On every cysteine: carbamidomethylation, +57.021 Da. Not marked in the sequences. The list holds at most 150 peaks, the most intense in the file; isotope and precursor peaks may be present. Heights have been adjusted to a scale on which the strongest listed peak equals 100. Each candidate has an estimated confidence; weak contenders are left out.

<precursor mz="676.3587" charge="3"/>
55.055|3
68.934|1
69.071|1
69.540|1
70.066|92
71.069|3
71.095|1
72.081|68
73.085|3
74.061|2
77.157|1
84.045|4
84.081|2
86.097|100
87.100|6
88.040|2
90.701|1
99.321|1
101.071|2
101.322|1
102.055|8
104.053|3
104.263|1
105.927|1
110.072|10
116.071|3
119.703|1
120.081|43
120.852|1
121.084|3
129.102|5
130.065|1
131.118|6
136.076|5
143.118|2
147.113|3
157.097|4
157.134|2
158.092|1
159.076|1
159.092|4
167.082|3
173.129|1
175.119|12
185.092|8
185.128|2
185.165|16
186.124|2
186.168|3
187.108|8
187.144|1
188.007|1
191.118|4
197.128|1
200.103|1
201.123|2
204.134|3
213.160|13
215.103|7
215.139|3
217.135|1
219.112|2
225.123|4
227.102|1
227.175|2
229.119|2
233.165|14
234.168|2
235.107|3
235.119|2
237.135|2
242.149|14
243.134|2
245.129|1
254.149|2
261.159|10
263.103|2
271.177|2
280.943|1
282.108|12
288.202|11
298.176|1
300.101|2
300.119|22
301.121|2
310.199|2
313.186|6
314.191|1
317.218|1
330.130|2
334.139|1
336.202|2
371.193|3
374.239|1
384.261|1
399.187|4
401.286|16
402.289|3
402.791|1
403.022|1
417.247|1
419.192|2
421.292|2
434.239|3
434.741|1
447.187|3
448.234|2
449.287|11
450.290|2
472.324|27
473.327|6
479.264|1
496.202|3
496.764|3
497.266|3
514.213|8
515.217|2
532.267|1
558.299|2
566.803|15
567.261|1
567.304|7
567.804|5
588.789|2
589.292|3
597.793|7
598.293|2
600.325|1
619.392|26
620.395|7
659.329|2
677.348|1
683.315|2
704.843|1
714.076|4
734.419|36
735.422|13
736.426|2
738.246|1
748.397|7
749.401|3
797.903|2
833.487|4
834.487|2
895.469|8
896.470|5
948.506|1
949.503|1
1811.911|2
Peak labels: y1 (175.12), y2 (288.20), y3 (401.29), y4 (472.32), y5 (619.39), y5++ (310.20), y6 (734.42), y7 (833.49), y7++ (417.25), y8 (948.51), y10++ (566.80), b2 (213.16), b4 (449.29), b7 (748.40), b8 (895.47), b8++ (448.23), b9++ (496.76), b11++ (597.79), b13++ (704.84), y1-NH3 (158.09), y2-NH3 (271.18), y3-NH3 (384.26), b11-H2O++ (588.79), a2 (185.17), a4 (421.29), internal PS-CO (157.10), internal AL-CO (157.13), internal PS-H2O (167.08), internal PS (185.09), internal AL (185.13), internal DV-CO (187.11), internal FA-CO (191.12), internal DV (215.10), internal FP-CO (217.14), internal FA (219.11), internal LL (227.18), internal DF-CO (235.11), internal HP (235.12), internal VH (237.14), internal FP (245.13), internal DF (263.10), internal PSD-H2O (282.11), internal PSD (300.12), internal DVD (330.13), internal DFA (334.14), internal VVH (336.20), internal PSDV (399.19), internal PSDF (447.19), internal PSDVD (514.21), Imm-P (70.07), Imm-V (72.08), Imm-L/I (86.10), Imm-D (88.04), Imm-H (110.07), Imm-F (120.08), Imm-P isotope (71.07), Imm-V isotope (73.09), Imm-L/I isotope (87.10), Imm-F isotope (121.08), a2 isotope (186.17), internal PSD isotope (301.12), y3 isotope (402.29), b4 isotope (450.29), y4 isotope (473.33), b9++ isotope (497.27), internal PSDVD isotope (515.22), y10++ isotope (567.30), y10++ 2nd isotope (567.80), b11++ isotope (598.29), y5 isotope (620.40), y6 isotope (735.42), y6 2nd isotope (736.43), b7 isotope (749.40), y7 isotope (834.49), b8 isotope (896.47), y8 isotope (949.50)
Peptide: LVVHPSDFPSDVDFALLR
Match probability: 0.99
Molecular formula: C94H143N23O27
Cleavages seen: 13 of 17
From protein: Vesicular-fusion protein SEC18 (CNAG_06600, J9VW35)
Measured neutral mass: 2026.054 Da

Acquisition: Species: Cryptococcus neoformans VNI. The sample: strain: clinical isolate 2807 (VNI); material: cytoplasmic protein extract of yeast cells; medium: minimal medium. Protein cleavage by trypsin. Tandem mass spectra were obtained on Q Exactive HF.